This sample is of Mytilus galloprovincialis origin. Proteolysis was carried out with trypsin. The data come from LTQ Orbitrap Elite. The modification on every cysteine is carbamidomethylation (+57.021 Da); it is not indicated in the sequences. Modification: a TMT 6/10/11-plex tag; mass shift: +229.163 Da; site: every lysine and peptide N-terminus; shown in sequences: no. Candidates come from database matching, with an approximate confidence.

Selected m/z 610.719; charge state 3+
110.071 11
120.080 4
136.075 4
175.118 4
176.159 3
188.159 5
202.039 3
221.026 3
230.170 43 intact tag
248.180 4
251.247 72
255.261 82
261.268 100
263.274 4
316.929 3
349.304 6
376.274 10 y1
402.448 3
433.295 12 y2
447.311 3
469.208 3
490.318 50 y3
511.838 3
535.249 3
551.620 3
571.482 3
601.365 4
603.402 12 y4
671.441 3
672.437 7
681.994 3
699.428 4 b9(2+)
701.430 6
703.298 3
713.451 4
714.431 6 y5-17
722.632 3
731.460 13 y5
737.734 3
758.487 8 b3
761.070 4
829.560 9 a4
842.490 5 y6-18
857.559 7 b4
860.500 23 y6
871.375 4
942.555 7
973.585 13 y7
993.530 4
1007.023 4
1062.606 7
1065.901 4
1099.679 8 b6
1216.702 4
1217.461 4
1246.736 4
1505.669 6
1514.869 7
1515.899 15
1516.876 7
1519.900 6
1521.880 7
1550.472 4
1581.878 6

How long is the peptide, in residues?
Its length is 11 residues.

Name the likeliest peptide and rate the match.
GKNVIEQLGGK
Chance of being right: 99%

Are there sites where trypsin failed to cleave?
1 left uncut: after K2.